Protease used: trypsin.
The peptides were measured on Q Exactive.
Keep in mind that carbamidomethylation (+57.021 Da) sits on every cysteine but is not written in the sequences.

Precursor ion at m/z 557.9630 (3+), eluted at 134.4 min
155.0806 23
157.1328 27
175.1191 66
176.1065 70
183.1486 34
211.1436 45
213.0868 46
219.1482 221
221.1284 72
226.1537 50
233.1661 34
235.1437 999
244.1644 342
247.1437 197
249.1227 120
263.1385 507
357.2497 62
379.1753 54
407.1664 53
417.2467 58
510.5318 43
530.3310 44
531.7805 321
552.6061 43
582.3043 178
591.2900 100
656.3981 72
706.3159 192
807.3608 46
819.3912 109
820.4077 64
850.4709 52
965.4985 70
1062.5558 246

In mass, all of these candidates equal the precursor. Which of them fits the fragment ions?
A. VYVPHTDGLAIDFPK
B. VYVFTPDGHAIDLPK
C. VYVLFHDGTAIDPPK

The answer is B, VYVFTPDGHAIDLPK. b and y ions with a match: 2 for A, 9 for B and 2 for C.

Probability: 0.99
Assignments: 235.1437 a2; 263.1385 b2; 244.1644 y2; 531.7805 y10^2; 1062.5558 y10; 219.1482 VF-28 internal; 247.1437 VF internal; 582.3043 y11^2; 249.1227 FT internal; 591.2900 PDGHAI internal; 221.1284 FT-28 internal; 656.3981 y6; 965.4985 y9; 357.2497 y3; 407.1664 PDGH internal; 850.4709 y8; 226.1537 y2-18; 213.0868 PD internal; 211.1436 LP internal; 183.1486 LP-28 internal